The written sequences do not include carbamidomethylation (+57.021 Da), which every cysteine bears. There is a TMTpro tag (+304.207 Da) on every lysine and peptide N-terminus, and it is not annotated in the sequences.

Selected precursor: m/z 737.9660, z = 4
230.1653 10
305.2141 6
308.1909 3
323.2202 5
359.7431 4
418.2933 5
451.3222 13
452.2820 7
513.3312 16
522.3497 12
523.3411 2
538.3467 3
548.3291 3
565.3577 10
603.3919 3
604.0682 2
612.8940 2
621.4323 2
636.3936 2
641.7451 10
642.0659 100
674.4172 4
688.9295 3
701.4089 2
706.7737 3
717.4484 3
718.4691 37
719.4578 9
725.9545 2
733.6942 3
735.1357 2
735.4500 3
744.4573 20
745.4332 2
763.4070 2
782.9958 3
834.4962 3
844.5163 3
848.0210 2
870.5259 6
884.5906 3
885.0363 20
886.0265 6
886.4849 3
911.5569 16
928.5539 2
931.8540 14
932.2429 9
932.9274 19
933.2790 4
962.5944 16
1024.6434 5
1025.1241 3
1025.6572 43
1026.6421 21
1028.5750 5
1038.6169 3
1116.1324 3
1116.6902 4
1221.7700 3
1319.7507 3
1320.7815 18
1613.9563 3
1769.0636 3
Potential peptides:
#1 IANILKDKDPPIPVAK: high, 99%
Theoretical neutral mass: 2947.8580 Da
Precursor error: -7.8 ppm
Share of listed intensity explained: 52%
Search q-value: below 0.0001
From protein: Protein disulfide-isomerase A4 (PDIA4, P13667)
Position in protein: 104-119
Species: Homo sapiens
Peak labels: 308.1909 is internal PPI, 359.7431 is y4(2+), 418.2933 is b1, 451.3222 is y1, 513.3312 is y7(2+), 522.3497 is y2, 548.3291 is internal KD, 642.0659 is b9(3+), 674.4172 is b10(3+), 688.9295 is b7(2+), 706.7737 is b11(3+), 718.4691 is y4, 733.6942 is prec-NH3(4+), 744.4573 is b12(3+), 844.5163 is y10(2+), 962.5944 is b9(2+), 1025.6572 is y7, 1221.7700 is y14-H2O(2+)

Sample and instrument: Species in the dataset: Homo sapiens and Bos taurus. Sample conditions: strain: Expi293; material: cell line tryptic peptides; treatment: Tris quench. Cleaved with trypsin. Instrument and fragmentation method: Orbitrap Ascend, HCD.